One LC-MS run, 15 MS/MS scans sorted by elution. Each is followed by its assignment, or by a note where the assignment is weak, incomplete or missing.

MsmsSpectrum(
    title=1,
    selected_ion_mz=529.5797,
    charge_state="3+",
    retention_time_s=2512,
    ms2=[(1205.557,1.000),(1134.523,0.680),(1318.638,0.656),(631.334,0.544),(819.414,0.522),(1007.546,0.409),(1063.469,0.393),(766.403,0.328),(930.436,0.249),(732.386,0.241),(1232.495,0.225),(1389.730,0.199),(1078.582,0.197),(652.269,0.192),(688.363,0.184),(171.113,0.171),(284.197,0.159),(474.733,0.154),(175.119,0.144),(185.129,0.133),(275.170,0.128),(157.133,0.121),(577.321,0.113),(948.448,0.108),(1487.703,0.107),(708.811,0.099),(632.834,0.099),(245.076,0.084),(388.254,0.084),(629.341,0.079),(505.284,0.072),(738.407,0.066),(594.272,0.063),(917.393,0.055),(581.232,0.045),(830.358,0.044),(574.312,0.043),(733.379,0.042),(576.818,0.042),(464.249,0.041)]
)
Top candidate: GILAADESTGS[Phospho]MAKR
Chance of being right: 99%
Other contenders: none in contention
Calculated mass: 1585.7171 Da; Intensity explained: 65%; Precursor neutral mass: 1585.717 Da
Peak annotations:
  175.119 y1
  830.358 y7
  917.393 y8
  581.232 y10^2
  1232.495 y11
  652.269 y12^2
  708.811 y13^2
  171.113 b2
  284.197 b3
  574.312 y5-H3PO4
  631.334 y6-H3PO4
  732.386 y7-H3PO4
  819.414 y8-H3PO4
  948.448 y9-H3PO4
  474.733 y9-H3PO4^2
  1134.523 y11-H3PO4
  1205.557 y12-H3PO4
  1318.638 y13-H3PO4
  157.133 LA-CO internal
  185.129 LA internal
  245.076 DE internal

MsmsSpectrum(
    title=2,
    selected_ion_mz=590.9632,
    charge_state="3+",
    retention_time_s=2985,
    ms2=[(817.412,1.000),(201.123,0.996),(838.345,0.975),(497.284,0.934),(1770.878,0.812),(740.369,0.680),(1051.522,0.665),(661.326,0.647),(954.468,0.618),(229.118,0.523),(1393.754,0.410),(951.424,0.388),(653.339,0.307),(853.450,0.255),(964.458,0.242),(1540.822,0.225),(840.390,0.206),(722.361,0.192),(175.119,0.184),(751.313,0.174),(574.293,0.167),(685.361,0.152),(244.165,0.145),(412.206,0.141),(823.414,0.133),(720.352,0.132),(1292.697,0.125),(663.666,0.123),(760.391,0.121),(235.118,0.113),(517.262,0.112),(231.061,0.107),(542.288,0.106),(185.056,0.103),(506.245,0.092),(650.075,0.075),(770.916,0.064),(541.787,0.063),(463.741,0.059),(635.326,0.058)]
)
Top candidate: DDFTKIPHGVSGVQDR
Chance of being right: 99%
Other contenders: none in contention
Calculated mass: 1769.8697 Da; Intensity explained: 43%; Precursor neutral mass: 1769.868 Da
Peak annotations:
  175.119 y1
  574.293 y5
  661.326 y6
  760.391 y7
  1051.522 y10
  1292.697 y12
  1393.754 y13
  1540.822 y14
  770.916 y14^2
  231.061 b2
  720.352 b6
  817.412 b7
  954.468 b8
  506.245 b9^2
  517.262 y10-H2O^2
  1770.878 parent

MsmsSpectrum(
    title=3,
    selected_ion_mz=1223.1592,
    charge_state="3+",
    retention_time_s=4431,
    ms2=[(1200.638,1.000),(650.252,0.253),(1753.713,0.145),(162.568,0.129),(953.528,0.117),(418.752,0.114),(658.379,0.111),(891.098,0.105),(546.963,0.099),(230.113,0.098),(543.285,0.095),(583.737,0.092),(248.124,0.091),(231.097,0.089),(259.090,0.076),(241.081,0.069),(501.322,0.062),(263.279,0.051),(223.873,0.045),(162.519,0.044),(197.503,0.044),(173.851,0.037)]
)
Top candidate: EELEQHT[Phospho]EEEEEEEDDEEEPSETKPLTVQT
Chance of being right: 55%
Other contenders: other (45%)
Precursor neutral mass: 3666.456 Da
Peak annotations:
  248.124 y2
  658.379 y6
  1200.638 y11
  259.090 b2
  230.113 y2-H2O
  543.285 y10-H2O^2
  241.081 b2-H2O
  231.097 a2

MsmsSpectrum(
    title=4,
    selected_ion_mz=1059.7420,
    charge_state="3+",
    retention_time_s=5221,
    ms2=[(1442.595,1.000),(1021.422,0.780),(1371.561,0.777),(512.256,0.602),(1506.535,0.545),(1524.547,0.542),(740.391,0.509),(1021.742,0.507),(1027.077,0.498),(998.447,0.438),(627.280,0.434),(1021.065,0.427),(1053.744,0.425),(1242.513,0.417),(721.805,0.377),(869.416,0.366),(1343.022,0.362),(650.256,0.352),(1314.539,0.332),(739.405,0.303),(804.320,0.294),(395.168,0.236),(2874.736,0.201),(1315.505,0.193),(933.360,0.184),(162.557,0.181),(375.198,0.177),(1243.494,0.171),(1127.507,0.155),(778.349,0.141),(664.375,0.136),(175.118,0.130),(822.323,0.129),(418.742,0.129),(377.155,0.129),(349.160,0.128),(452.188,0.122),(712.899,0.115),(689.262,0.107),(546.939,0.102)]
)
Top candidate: EAGHGPGTDEMS[Phospho]EDELAEDEEEIDHAER
Chance of being right: 80%
Other contenders: EAGHGPGT[Phospho]DEMSEDELAEDEEEIDHAER (15%)
Same sequence; the site is what is uncertain.
Precursor neutral mass: 3176.204 Da
Peak annotations under the best match:
  175.118 y1
  375.198 y3
  512.256 y4
  627.280 y5
  869.416 y7
  998.447 y8
  1127.507 y9
  1242.513 y10
  1371.561 y11
  1442.595 y12
  721.805 y12^2
  778.349 y13^2
  395.168 b4
  452.188 b5
  822.323 b9
  1314.539 y23-H3PO4^2
  1343.022 y24-H3PO4^2
  377.155 b4-H2O
  804.320 b9-H2O
  933.360 b10-H2O
  1524.547 b15-H3PO4
  1027.077 parent-H3PO4^3
  1053.744 parent-H2O^3
  349.160 GHGP internal

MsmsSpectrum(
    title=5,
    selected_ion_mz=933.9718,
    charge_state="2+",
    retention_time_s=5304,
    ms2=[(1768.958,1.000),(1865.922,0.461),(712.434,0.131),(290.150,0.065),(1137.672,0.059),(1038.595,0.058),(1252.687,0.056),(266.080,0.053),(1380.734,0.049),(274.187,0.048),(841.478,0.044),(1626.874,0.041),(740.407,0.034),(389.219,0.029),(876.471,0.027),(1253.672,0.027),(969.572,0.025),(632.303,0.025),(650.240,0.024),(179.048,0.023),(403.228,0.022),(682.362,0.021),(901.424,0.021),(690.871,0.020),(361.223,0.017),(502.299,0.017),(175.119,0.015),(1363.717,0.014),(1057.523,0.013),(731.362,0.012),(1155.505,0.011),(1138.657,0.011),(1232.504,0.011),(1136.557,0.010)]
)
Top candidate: AAFVQDVS[Phospho]KEPIVEVR
Chance of being right: 99%
Other contenders: none in contention
Calculated mass: 1865.9288 Da; Intensity explained: 31%; Precursor neutral mass: 1865.929 Da
Peak annotations:
  175.119 y1
  274.187 y2
  403.228 y3
  502.299 y4
  712.434 y6
  841.478 y7
  969.572 y8
  290.150 b3
  389.219 b4
  632.303 b6
  1155.505 b10
  1038.595 y9-H3PO4
  1137.672 y10-H3PO4
  1252.687 y11-H3PO4
  1380.734 y12-H3PO4
  690.871 y12-H3PO4^2
  740.407 y13-H3PO4^2
  1626.874 y14-H3PO4
  1057.523 b10-H3PO4
  361.223 a4

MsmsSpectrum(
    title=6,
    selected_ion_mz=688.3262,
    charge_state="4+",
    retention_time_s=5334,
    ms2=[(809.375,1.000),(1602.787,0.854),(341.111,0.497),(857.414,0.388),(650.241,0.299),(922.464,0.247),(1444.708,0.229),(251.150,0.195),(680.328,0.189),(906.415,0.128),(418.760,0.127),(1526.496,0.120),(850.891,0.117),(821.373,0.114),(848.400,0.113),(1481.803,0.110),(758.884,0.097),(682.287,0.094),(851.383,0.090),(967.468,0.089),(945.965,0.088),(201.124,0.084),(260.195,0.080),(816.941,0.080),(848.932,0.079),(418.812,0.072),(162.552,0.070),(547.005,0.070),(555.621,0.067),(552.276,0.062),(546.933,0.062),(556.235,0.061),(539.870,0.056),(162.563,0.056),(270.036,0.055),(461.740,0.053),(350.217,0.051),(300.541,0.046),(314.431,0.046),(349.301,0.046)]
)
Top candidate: IHVSDQELQSASASIDDS[Phospho]RLEELK
Chance of being right: 40%
Other contenders: IHVSDQELQSASAS[Phospho]IDDSRLEELK (30%); IHVSDQELQSAS[Phospho]ASIDDSRLEELK (15%); IHVSDQELQS[Phospho]ASASIDDSRLEELK (5%)
Same sequence; the site is what is uncertain.
Precursor neutral mass: 2749.276 Da
Peak annotations under the best match:
  260.195 y2
  850.891 y15^2
  251.150 b2
  350.217 b3
  552.276 b5
  680.328 b6
  809.375 b7
  922.464 b8
  461.740 b8^2
  1444.708 y13-H3PO4
  1602.787 y15-H3PO4
  906.415 y16-NH3^2
  201.124 SI internal

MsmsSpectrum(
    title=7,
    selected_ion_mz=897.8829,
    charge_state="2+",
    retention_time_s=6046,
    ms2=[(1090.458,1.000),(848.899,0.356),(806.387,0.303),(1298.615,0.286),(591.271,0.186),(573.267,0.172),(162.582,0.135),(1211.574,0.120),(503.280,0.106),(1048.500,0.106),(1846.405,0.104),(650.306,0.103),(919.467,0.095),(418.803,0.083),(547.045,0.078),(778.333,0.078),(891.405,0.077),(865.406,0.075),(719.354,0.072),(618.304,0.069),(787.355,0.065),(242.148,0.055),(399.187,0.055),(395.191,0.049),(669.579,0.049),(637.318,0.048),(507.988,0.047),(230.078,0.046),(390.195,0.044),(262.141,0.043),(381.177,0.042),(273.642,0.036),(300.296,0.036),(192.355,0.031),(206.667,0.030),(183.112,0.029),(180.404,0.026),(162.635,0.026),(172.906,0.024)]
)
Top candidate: S[Phospho]LSESYELSTDLQDK
Chance of being right: 80%
Other contenders: SLS[Phospho]ESYELSTDLQDK (10%)
Same sequence; the site is what is uncertain.
Precursor neutral mass: 1793.751 Da
Peak annotations under the best match:
  262.141 y2
  390.195 y3
  503.280 y4
  618.304 y5
  719.354 y6
  806.387 y7
  919.467 y8
  1048.500 y9
  1211.574 y10
  1298.615 y11
  395.191 y7-NH3^2
  183.112 b2-H3PO4
  399.187 b4-H3PO4
  778.333 b7-H3PO4
  891.405 b8-H3PO4
  848.899 parent-H3PO4^2
  242.148 LQ internal

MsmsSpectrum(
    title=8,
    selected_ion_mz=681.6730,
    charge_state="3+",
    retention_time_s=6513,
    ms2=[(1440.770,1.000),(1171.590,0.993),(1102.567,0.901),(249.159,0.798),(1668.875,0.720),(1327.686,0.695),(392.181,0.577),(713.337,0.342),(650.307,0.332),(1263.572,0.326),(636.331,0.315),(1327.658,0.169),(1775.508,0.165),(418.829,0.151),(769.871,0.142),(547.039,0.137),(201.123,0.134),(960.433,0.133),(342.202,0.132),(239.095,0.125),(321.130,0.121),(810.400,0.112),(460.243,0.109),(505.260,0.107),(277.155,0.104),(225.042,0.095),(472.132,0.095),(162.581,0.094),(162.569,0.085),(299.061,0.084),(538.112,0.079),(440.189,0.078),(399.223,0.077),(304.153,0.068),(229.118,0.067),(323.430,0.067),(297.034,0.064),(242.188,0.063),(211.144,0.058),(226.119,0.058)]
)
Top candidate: LYDILGVS[Phospho]PSASENELKK
Chance of being right: 80%
Other contenders: LYDLLGVS[Phospho]PSASENELKK (10%)
The I/L forms fit the peaks equally well.
Precursor neutral mass: 2041.997 Da
Peak annotations under the best match:
  1102.567 y10
  713.337 y13^2
  769.871 y14^2
  277.155 b2
  392.181 b3
  505.260 b4
  1171.590 y11-H3PO4
  1327.686 y13-H3PO4
  1440.770 y14-H3PO4
  1668.875 y16-H3PO4
  249.159 a2
  201.123 DI-CO internal
  229.118 DI internal
  342.202 DIL internal
  399.223 DILG internal

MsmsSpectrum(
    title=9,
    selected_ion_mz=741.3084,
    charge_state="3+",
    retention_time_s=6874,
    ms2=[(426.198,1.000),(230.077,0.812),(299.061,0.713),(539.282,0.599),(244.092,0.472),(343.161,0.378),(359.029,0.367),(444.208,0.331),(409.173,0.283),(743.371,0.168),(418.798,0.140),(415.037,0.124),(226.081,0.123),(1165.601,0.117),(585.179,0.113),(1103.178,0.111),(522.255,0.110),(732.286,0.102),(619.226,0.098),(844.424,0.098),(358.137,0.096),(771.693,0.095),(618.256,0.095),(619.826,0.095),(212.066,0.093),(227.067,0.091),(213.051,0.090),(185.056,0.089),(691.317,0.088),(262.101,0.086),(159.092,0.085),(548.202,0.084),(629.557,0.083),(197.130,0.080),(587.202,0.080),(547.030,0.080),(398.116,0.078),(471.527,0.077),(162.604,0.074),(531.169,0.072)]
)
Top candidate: DNLTLWTSENQGDEAGDNEN
Chance of being right: 90%
Other contenders: none in contention
Calculated mass: 2220.9043 Da; Intensity explained: 57%; Precursor neutral mass: 2220.903 Da
Peak annotations:
  262.101 y2
  548.202 y5
  619.226 y6
  230.077 b2
  343.161 b3
  444.208 b4
  743.371 b6
  844.424 b7
  244.092 y2-H2O
  358.137 y3-H2O
  531.169 y5-NH3
  212.066 b2-H2O
  213.051 b2-NH3
  426.198 b4-H2O
  539.282 b5-H2O
  159.092 Imm-W

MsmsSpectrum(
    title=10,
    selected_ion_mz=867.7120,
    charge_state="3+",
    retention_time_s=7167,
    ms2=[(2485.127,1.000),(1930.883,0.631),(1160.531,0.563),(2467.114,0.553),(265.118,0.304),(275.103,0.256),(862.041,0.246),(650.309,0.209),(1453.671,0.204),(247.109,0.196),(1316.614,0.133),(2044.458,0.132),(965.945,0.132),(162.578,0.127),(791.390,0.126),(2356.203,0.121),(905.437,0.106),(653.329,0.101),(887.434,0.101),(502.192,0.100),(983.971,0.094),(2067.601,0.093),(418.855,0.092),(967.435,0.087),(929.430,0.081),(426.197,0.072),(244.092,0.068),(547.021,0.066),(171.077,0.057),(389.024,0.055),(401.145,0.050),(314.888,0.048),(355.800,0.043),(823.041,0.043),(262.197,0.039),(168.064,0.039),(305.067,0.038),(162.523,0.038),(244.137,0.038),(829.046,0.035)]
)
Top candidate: EYGS[Phospho]TSSIDKHGVSGESFFDMLK
Chance of being right: 30%
Other contenders: EYGSTS[Phospho]SIDKHGVSGESFFDMLK (20%); EYGSTSS[Phospho]IDKHGVSGESFFDMLK (20%); EYGST[Phospho]SSIDKHGVSGESFFDMLK (15%); other (15%)
Same sequence; the site is what is uncertain.
Precursor neutral mass: 2600.114 Da
Peak annotations under the best match:
  653.329 y5
  887.434 y7
  1160.531 y10
  1316.614 y12
  1453.671 y13
  791.390 y14^2
  905.437 y16^2
  650.309 y12-NH3^2
  983.971 y18-NH3^2
  275.103 b2-H2O
  265.118 a2
  862.041 parent-NH3^3

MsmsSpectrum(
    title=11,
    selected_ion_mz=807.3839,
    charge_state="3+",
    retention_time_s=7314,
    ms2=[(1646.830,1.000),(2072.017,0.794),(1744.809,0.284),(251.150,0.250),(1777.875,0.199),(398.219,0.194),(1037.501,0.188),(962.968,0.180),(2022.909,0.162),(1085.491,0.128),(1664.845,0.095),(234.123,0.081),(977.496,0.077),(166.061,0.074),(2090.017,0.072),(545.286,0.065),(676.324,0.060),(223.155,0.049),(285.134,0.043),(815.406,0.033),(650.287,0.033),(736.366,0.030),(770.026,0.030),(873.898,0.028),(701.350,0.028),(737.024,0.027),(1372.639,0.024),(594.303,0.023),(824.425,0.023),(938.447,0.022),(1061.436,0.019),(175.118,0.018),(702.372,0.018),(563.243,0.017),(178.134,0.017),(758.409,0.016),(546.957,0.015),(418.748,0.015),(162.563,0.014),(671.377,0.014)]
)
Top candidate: LHFFMPGFAPLTSRGS[Phospho]QQYR
Chance of being right: 45%
Other contenders: LHFFMPGFAPLTS[Phospho]RGSQQYR (35%); LHFFMPGFAPLT[Phospho]SRGSQQYR (10%)
Same sequence; the site is what is uncertain.
Precursor neutral mass: 2419.130 Da
Peak annotations under the best match:
  175.118 y1
  594.303 y4
  1061.436 y8
  1372.639 y11
  1744.809 y15
  938.447 y16^2
  2022.909 y17
  1085.491 y18^2
  251.150 b2
  398.219 b3
  545.286 b4
  676.324 b5
  1646.830 y15-H3PO4
  1777.875 y16-H3PO4
  962.968 y17-H3PO4^2
  2072.017 y18-H3PO4
  223.155 a2
  285.134 HF internal
  563.243 HFFM internal

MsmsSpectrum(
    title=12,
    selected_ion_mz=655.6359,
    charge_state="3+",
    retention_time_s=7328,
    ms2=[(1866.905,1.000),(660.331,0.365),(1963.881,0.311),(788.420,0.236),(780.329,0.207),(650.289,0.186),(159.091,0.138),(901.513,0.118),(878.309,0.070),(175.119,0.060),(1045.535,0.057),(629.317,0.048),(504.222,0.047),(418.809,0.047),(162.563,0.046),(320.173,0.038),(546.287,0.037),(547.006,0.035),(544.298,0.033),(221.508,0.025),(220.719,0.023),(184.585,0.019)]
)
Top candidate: RYS[Phospho]DFEWLKNELER
Chance of being right: 99%
Other contenders: none in contention
Calculated mass: 1963.8829 Da; Intensity explained: 43%; Precursor neutral mass: 1963.886 Da
Peak annotations:
  175.119 y1
  546.287 y4
  660.331 y5
  788.420 y6
  901.513 y7
  544.298 y8^2
  320.173 b2
  878.309 b6
  504.222 b4-H3PO4
  780.329 b6-H3PO4
  159.091 Imm-W

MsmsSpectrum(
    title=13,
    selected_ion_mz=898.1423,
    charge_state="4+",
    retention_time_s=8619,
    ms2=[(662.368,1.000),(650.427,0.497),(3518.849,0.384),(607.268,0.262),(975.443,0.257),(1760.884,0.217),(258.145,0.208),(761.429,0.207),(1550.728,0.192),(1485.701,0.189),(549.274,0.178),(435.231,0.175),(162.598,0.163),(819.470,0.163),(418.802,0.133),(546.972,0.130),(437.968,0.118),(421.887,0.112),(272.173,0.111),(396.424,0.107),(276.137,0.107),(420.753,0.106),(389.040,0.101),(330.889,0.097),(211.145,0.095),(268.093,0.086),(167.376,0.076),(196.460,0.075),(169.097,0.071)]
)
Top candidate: KGPDLGEYDPLTQADS[Phospho]EDETEDDDLVLNYPR
Chance of being right: 30%
Other contenders: KGPDLGEYDPLTQADSEDET[Phospho]EDDDLVLNYPR (20%); KGPDLGEYDPLT[Phospho]QADSEDETEDDDLVLNYPR (10%); other (40%)
Same sequence; the site is what is uncertain.
Precursor neutral mass: 3588.540 Da
Peak annotations under the best match:
  272.173 y2
  435.231 y3
  549.274 y4
  662.368 y5
  761.429 y6
  975.443 b9
  1485.701 b14
  169.097 b2-NH3

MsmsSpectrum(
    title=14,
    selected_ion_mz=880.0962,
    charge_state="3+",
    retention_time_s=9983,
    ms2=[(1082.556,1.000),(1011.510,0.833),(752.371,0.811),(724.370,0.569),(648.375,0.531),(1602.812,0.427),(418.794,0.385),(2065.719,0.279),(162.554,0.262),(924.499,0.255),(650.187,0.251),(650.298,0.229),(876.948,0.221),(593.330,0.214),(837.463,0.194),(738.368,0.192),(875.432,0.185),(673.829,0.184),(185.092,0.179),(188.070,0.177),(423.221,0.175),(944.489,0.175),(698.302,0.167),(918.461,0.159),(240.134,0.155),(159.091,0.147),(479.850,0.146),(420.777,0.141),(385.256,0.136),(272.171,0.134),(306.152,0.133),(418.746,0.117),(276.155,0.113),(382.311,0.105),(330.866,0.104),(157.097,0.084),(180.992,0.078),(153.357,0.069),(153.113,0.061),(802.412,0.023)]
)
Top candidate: GSIYKVPS[Phospho]TETEALASSLMGLFEK
Chance of being right: 45%
Other contenders: GSIYKVPSTET[Phospho]EALASSLMGLFEK (25%); GSIYKVPST[Phospho]ETEALASSLMGLFEK (20%)
Same sequence; the site is what is uncertain.
Precursor neutral mass: 2637.267 Da
Peak annotations under the best match:
  276.155 y2
  423.221 y3
  593.330 y5
  724.370 y6
  837.463 y7
  924.499 y8
  1011.510 y9
  1082.556 y10
  648.375 b6
  240.134 b3-H2O

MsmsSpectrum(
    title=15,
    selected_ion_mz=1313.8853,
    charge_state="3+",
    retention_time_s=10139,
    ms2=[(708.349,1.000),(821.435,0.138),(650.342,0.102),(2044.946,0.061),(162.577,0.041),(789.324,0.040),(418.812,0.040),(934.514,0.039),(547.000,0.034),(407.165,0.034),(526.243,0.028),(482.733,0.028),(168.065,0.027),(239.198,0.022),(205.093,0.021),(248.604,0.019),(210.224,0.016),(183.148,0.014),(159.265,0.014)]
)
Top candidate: SIDDLPEWNFDGSSTYQSEGSNS[Phospho]DMYLIPSAMFR
Chance of being right: 10%
Other contenders: S[Phospho]IDDLPEWNFDGSSTYQSEGSNSDMYLIPSAMFR (10%); SIDDLPEWNFDGSSTYQSEGS[Phospho]NSDMYLIPSAMFR (5%); SIDDLPEWNFDGSSTYQS[Phospho]EGSNSDMYLIPSAMFR (5%); other (70%)
Same sequence; the site is what is uncertain.
Precursor neutral mass: 3938.634 Da
Peak annotations under the best match:
  708.349 y6
  821.435 y7
  934.514 y8
  526.243 b5-H2O
  789.324 PEWNFD internal

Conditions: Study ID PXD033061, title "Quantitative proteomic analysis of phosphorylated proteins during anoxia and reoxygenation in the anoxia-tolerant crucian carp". This sample is of Carassius carassius origin. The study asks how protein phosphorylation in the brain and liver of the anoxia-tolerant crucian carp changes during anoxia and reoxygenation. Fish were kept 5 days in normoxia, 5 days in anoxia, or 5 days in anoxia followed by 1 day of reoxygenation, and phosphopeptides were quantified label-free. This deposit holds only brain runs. Brain tissue lysed, acetone-precipitated, reduced, alkylated and trypsin-digested; phosphopeptides enriched on TiO2; nano-LC C18 50 cm, 180 min gradient; Q Exactive data-dependent top-10 HCD, label-free quantitation. Proteins were digested with trypsin. Recorded on Q Exactive.